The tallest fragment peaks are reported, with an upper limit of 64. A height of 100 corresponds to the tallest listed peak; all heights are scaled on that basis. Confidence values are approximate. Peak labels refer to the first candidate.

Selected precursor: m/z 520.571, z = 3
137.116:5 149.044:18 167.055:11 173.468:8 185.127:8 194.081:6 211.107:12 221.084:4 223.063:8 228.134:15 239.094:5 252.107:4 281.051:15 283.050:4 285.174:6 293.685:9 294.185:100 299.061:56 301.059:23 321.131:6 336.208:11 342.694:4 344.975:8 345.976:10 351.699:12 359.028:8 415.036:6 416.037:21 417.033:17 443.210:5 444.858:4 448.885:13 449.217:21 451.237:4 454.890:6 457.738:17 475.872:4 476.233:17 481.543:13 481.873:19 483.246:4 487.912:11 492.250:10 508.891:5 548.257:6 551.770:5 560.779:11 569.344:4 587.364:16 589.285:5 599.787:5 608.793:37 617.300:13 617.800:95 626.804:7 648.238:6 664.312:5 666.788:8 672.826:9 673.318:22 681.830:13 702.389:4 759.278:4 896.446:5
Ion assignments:
| m/z | ion |
|---|---|
| 185.127 | y1 +R[Label:13C(6)15N(4)] |
| 587.364 | y4 +HR[Label:13C(6)15N(4)]V |
| 294.185 | y4++ |
| 702.389 | y5 +D |
| 351.699 | y5++ |
| 457.738 | y7++ +PD |
| 666.788 | y11++ |
| 444.858 | y11+++ |
| 228.134 | b2 +VQ |
| 569.344 | y4-H2O |
| 342.694 | y5-H2O++ |
| 492.250 | y8-H3PO4++ |
| 560.779 | y9-H3PO4++ |
| 589.285 | y10-H3PO4++ |
| 617.800 | y11-H3PO4++ |
| 681.830 | y12-H3PO4++ |
| 211.107 | b2-NH3 |
| 548.257 | b6-H3PO4 |
| 487.912 | precursor-H3PO4+++ |
| 252.107 | internal GGH |
Suggested sequence: VQGGHS[Phospho]PDDHR[Label:13C(6)15N(4)]VR[Label:13C(6)15N(4)] - 0.99
PTMs: phosphorylation on S6, a heavy SILAC label on R11 and a heavy SILAC label on R13
Chemical formula: C47[13C]12H95N16[15N]8O23P
Monoisotopic mass: 1558.6905 Da
Cleavages seen: 5 of 12
Protein match: BCLAF1 and THRAP3 family member 3 (BCLAF3, A2AJT9)
Protein positions: 134-146
Organism: Homo sapiens
Measured neutral mass: 1558.691 Da
Order not shown by the fragments: V1-Q2, G3-S6, P7-D8, H10-V12

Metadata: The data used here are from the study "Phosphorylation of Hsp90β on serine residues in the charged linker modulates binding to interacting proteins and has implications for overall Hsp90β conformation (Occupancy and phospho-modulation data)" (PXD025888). Sample origin: Homo sapiens. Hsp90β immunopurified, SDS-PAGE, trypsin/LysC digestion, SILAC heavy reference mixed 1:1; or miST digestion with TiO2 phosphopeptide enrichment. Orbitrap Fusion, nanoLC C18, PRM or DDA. Instrument | Orbitrap Fusion.